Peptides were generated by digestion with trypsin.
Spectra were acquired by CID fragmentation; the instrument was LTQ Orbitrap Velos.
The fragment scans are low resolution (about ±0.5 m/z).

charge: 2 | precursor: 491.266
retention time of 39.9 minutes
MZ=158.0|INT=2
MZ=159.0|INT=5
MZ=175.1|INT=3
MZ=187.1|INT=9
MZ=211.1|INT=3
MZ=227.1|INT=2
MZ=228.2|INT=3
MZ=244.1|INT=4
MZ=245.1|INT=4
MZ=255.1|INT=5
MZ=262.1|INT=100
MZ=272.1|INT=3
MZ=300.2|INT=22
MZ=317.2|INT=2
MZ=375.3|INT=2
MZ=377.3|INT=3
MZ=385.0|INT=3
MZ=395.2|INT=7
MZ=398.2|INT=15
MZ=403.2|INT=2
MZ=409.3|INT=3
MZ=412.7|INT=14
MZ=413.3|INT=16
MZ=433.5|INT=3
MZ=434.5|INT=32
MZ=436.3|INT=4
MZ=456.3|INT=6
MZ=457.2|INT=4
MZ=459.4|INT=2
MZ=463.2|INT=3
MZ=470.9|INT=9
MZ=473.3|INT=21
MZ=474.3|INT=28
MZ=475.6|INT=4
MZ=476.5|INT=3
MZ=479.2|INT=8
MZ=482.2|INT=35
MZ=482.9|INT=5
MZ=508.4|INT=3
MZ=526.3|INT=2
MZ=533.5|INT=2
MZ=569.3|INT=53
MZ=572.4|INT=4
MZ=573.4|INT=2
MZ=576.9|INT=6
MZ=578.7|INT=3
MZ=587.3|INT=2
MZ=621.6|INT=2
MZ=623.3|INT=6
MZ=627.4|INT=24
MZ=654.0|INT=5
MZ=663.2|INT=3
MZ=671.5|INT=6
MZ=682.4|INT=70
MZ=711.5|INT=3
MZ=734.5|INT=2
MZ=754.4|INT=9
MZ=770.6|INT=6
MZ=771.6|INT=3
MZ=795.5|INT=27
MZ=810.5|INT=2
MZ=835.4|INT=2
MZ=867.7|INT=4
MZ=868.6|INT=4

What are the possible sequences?
DALLSYATK
Conf.: 0.99

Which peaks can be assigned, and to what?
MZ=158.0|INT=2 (unknown)
MZ=159.0|INT=5 (unknown)
MZ=175.1|INT=3 (unknown)
MZ=187.1|INT=9 (b2)
MZ=211.1|INT=3 (unknown)
MZ=227.1|INT=2 (unknown)
MZ=228.2|INT=3 (unknown)
MZ=244.1|INT=4 (unknown)
MZ=245.1|INT=4 (unknown)
MZ=255.1|INT=5 (unknown)
MZ=262.1|INT=100 (unknown)
MZ=272.1|INT=3 (a3)
MZ=300.2|INT=22 (b3)
MZ=317.2|INT=2 (unknown)
MZ=375.3|INT=2 (unknown)
MZ=377.3|INT=3 (unknown)
MZ=385.0|INT=3 (unknown)
MZ=395.2|INT=7 (b4-H2O)
MZ=398.2|INT=15 (y7^2)
MZ=403.2|INT=2 (unknown)
MZ=409.3|INT=3 (unknown)
MZ=412.7|INT=14 (unknown)
MZ=413.3|INT=16 (b4)
MZ=433.5|INT=3 (unknown)
MZ=434.5|INT=32 (unknown)
MZ=436.3|INT=4 (unknown)
MZ=456.3|INT=6 (unknown)
MZ=457.2|INT=4 (unknown)
MZ=459.4|INT=2 (unknown)
MZ=463.2|INT=3 (unknown)
MZ=470.9|INT=9 (unknown)
MZ=473.3|INT=21 (unknown)
MZ=474.3|INT=28 (unknown)
MZ=475.6|INT=4 (unknown)
MZ=476.5|INT=3 (unknown)
MZ=479.2|INT=8 (unknown)
MZ=482.2|INT=35 (unknown)
MZ=482.9|INT=5 (unknown)
MZ=508.4|INT=3 (unknown)
MZ=526.3|INT=2 (unknown)
MZ=533.5|INT=2 (unknown)
MZ=569.3|INT=53 (y5)
MZ=572.4|INT=4 (unknown)
MZ=573.4|INT=2 (unknown)
MZ=576.9|INT=6 (unknown)
MZ=578.7|INT=3 (unknown)
MZ=587.3|INT=2 (unknown)
MZ=621.6|INT=2 (unknown)
MZ=623.3|INT=6 (unknown)
MZ=627.4|INT=24 (unknown)
MZ=654.0|INT=5 (unknown)
MZ=663.2|INT=3 (unknown)
MZ=671.5|INT=6 (unknown)
MZ=682.4|INT=70 (y6)
MZ=711.5|INT=3 (unknown)
MZ=734.5|INT=2 (b7)
MZ=754.4|INT=9 (unknown)
MZ=770.6|INT=6 (unknown)
MZ=771.6|INT=3 (unknown)
MZ=795.5|INT=27 (y7)
MZ=810.5|INT=2 (unknown)
MZ=835.4|INT=2 (b8)
MZ=867.7|INT=4 (unknown)
MZ=868.6|INT=4 (unknown)

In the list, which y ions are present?
y5, y6 and y7.

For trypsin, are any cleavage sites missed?
None.

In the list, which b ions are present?
b2, b3, b4, b7 and b8.

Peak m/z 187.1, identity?
Assignment for m/z 187.1: b2, i.e. the first 2 residues (DA), charge 1+.